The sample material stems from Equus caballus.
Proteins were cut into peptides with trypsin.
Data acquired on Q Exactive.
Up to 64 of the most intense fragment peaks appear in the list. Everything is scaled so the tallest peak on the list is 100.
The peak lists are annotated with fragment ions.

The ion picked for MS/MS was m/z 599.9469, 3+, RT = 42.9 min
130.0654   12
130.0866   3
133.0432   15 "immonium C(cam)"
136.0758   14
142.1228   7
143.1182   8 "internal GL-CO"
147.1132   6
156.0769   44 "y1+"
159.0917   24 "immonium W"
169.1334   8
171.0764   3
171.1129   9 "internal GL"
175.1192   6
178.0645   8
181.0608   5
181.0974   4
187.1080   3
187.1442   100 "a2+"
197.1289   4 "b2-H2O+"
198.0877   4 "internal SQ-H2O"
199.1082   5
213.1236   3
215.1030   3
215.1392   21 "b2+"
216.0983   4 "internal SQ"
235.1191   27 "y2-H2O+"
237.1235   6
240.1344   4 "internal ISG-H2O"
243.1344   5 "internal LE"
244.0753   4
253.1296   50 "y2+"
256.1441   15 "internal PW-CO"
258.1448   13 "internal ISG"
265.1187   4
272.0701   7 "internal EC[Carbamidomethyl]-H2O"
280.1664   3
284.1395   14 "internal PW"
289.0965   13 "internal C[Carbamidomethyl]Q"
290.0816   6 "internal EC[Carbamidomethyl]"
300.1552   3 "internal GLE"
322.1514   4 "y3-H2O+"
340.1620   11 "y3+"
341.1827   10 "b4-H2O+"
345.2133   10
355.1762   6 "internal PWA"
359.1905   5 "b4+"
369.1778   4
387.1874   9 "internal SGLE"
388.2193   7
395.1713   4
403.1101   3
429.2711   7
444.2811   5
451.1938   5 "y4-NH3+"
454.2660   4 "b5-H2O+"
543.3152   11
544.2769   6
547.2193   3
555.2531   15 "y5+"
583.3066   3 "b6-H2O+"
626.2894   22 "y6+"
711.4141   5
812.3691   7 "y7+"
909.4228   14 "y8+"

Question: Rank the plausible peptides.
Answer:
#1 TISGLEC[Carbamidomethyl]QPWASQSPH (99%)

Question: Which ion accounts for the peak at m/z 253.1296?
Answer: The peak at m/z 253.1296 is the ion y2+, which here means the last 2 residues (PH), charge 1+.